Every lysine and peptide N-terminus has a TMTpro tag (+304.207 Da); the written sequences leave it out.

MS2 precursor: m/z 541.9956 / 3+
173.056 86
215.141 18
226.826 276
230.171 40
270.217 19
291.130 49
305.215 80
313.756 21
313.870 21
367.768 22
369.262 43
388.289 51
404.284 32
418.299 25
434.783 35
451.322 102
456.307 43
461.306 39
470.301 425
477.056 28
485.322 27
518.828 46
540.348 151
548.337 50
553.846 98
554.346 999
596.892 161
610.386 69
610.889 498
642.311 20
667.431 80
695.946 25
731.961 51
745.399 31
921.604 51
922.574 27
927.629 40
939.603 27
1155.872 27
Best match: KMAPALLTGN, probability 99%
Mods: only the fixed ones
Molecular formula: C60[13C]14H128N14[15N]4O19S
Calculated monoisotopic mass: 1622.9675 Da
Backbone bonds with an ion: 7 of 9
Measured neutral mass: 1622.965 Da
Cleavage: one end was not made by the enzyme
Fragment assignments: 291.130 is y3 +TGN | 369.262 is b1++ +K | 434.783 is b2++ +M | 939.603 is b3 +A | 470.301 is b3++ | 518.828 is b4++ +P | 554.346 is b5++ +A | 610.889 is b6++ +L | 667.431 is b7++ +L | 173.056 is y2-NH3 | 922.574 is b3-NH3 | 215.141 is internal LT | 305.215 is whole tag

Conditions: Proteolysis was carried out with trypsin. The peptides were measured on Orbitrap Fusion Lumos.